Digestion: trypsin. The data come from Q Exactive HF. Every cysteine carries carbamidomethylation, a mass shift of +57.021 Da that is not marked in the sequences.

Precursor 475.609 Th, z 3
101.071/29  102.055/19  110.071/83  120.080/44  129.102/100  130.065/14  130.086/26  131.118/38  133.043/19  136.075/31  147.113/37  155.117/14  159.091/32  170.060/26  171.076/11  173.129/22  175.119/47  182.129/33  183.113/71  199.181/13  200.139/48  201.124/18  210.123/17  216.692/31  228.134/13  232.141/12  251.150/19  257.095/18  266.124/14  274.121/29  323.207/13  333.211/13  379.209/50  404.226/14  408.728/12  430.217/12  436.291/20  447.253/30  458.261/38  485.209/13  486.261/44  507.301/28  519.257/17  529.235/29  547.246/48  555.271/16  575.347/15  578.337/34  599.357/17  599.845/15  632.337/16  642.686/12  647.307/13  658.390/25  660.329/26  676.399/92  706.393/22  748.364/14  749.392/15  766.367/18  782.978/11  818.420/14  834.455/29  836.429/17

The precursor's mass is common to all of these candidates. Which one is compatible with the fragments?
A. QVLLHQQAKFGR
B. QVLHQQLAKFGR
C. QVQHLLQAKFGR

QVLLHQQAKFGR (A).

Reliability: 0.99
Labelled peaks:
| m/z | ion |
|---|---|
| 175.119 | y1 |
| 232.141 | y2 |
| 379.209 | y3 |
| 507.301 | y4 |
| 578.337 | y5 |
| 706.393 | y6 |
| 834.455 | y7 |
| 486.261 | y8++ |
| 599.357 | y10++ |
| 228.134 | b2 |
| 210.123 | b2-H2O |
| 323.207 | b3-H2O |
| 436.291 | b4-H2O |
| 101.071 | a1 |
| 200.139 | a2 |
| 404.226 | internal-AKFG |
| 110.071 | Imm-H |
| 120.080 | Imm-F |